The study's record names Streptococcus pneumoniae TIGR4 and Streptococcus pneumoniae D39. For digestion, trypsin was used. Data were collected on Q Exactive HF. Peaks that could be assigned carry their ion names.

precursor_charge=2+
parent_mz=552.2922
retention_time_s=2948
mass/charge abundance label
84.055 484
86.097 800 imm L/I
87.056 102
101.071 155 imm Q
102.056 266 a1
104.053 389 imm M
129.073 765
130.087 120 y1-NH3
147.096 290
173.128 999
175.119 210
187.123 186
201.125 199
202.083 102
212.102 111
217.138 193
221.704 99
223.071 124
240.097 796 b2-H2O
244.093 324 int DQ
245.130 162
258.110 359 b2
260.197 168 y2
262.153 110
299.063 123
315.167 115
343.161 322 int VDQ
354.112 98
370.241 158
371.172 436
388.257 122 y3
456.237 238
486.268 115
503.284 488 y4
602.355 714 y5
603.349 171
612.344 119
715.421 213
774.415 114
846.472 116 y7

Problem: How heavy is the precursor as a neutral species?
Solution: 1102.570 Da, which is the difference m/z − 1.00728 multiplied by 2.

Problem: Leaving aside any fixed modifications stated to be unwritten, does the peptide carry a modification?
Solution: Modifications to report: none.

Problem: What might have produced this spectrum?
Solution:
1. EQMIVDQIK: confident, 99%

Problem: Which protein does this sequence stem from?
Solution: Glycine--tRNA ligase beta subunit (glyS, Q04JM8, Streptococcus pneumoniae), residues 219 to 227.

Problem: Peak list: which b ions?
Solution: b2.